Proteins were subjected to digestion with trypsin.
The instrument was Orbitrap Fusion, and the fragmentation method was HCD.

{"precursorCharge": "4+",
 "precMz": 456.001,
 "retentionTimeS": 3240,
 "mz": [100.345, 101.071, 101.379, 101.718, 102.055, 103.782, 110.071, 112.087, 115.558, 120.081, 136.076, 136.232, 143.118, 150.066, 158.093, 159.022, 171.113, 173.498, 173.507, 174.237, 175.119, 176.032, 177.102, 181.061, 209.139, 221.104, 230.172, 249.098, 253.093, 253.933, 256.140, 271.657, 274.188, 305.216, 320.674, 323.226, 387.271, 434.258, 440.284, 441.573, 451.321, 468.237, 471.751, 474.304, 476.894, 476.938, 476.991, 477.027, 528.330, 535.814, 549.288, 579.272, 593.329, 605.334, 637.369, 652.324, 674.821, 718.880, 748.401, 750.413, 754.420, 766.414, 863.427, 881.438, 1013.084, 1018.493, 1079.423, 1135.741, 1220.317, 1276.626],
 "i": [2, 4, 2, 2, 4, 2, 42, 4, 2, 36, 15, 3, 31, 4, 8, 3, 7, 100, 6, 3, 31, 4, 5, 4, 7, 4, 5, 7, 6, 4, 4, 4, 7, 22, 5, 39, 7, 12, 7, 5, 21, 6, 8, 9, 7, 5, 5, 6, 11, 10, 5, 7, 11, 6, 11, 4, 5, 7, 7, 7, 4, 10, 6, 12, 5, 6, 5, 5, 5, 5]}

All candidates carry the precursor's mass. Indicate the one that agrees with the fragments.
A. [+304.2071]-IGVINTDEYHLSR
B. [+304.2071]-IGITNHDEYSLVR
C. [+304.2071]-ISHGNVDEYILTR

Choose B, [+304.2071]-IGITNHDEYSLVR. The b and y ion matches total 1 for A, 8 for B and 1 for C.

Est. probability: 0.99
Fragment matches: 102.055 immonium E, 110.071 immonium H, 112.087 immonium R-NH3, 136.076 immonium Y, 158.093 y1-NH3, 175.119 y1, 274.188 y2, 305.216 whole tag, 387.271 y3, 474.304 y4, 637.369 y5, 748.401 y6-H2O, 766.414 y6, 863.427 y7-H2O, 881.438 y7, 1018.493 y8